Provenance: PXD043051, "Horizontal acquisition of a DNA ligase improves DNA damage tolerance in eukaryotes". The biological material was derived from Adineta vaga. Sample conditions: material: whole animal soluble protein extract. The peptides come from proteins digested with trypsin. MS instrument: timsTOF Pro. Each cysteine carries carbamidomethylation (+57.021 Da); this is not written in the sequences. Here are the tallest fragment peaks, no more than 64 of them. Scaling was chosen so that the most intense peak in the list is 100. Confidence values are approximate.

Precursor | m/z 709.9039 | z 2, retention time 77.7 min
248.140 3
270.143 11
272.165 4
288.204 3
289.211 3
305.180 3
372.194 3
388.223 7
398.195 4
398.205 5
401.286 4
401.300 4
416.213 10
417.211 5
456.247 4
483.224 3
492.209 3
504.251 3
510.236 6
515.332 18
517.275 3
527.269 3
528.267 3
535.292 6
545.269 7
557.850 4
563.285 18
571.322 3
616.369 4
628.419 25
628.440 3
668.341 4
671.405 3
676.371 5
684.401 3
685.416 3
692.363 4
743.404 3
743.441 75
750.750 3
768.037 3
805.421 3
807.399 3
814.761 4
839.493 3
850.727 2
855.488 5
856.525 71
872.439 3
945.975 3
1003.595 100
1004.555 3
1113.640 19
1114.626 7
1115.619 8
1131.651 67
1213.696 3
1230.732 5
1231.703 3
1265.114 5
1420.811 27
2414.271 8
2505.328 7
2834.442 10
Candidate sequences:
1) TSVQFIDINLIR | 50%
2) TSVQFIDLNLIR | 50%
Mass alone cannot separate the I and L versions.
Observed mass: 1417.793 Da
Fragment assignments (first sequence): 270.14 [b3-H2O], 288.20 [y2], 388.22 [a4], 398.21 [b4-H2O], 401.29 [y3], 416.21 [b4], 456.25 [int IDIN], 515.33 [y4], 535.29 [a5], 545.27 [b5-H2O], 563.29 [b5], 628.42 [y5], 676.37 [b6], 743.44 [y6], 839.49 [y7-NH3], 856.53 [y7], 1003.60 [y8], 1113.64 [y9-H2O], 1114.63 [y9-NH3], 1131.65 [y9], 1213.70 [y10-NH3], 1230.73 [y10]